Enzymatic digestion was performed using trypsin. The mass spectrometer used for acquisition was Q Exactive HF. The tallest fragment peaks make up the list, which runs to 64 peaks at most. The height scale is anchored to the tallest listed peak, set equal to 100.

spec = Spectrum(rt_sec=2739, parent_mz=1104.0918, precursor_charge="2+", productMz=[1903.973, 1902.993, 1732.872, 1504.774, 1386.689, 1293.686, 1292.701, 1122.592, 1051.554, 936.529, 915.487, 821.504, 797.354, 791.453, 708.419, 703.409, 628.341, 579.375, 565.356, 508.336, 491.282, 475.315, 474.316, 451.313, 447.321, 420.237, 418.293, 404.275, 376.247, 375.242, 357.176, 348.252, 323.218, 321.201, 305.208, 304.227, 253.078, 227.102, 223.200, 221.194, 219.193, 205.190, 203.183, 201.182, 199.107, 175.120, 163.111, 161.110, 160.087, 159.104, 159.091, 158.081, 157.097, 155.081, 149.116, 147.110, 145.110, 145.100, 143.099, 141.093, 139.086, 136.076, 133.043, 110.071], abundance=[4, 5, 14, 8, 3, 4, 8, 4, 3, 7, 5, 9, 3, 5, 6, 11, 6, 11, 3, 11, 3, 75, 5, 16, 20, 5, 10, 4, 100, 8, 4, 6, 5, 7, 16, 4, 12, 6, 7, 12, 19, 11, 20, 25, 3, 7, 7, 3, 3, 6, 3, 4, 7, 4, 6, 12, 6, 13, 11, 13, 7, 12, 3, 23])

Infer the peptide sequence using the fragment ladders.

The neutral mass is 2206.169 Da for the 2+ precursor at m/z 1104.0918.

For the y series, read from the C-terminus and start from water plus a proton (19.018):
y1 451.313: +432.295 = K(+304.21)
y2 508.336: +57.023 = G
y3 579.375: +71.039 = A
y4 708.419: +129.044 = E
y5 821.504: +113.085 = L/I
y6 936.529: +115.025 = D
y7 1051.554: +115.025 = D
y8 1122.592: +71.038 = A
y10 1292.701: +170.109 = a gap that fits A + V, or G + L/I (order open)
y12 1504.774: +212.073 = a gap that fits D + P (order open)
y14 1732.872: +228.098 = a gap that fits D + L/I, or E + V, or M + P, or N + N (order open)
From: last y ion; to: whole peptide (MH+); difference: 474.30 = a gap that fits A + V, or G + L/I, after taking off the terminal +304.21 (order open)

The b ions, taken from the N-terminus, build up from a proton (1.007):
b1 376.247: +375.240 = A with the terminal +304.21
b2 475.315: +99.068 = V
b4 703.409: +228.094 = a gap that fits D + L/I, or E + V, or M + P, or N + N (order open)
b6 915.487: +212.078 = a gap that fits D + P (order open)
b(n) 1386.689: +471.202 = unidentified residues

Partial sequence: (+304.21)-AV<gap 228.094><gap 212.078><gap 170.109>ADDLEAGK(+304.21). L = Leu or Ile.

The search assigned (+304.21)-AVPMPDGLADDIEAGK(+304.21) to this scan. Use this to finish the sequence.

228.094 Da is PM, whose residues add up to 228.093.
212.078 Da is PD, whose residues add up to 212.080.
170.109 Da is GL, whose residues add up to 170.106.
Its calculated mass is 2206.176 Da, and the precursor gives 2206.169.

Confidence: very high, 99%
Peak annotations: 348.252 is a1, 357.176 is internal-DGLA, 376.247 is b1, 447.321 is a2, 451.313 is y1, 475.315 is b2, 508.336 is y2, 579.375 is y3, 703.409 is b4, 708.419 is y4, 821.504 is y5, 915.487 is b6, 936.529 is y6, 1051.554 is y7, 1122.592 is y8, 1292.701 is y10, 1386.689 is b11, 1504.774 is y12, 1732.872 is y14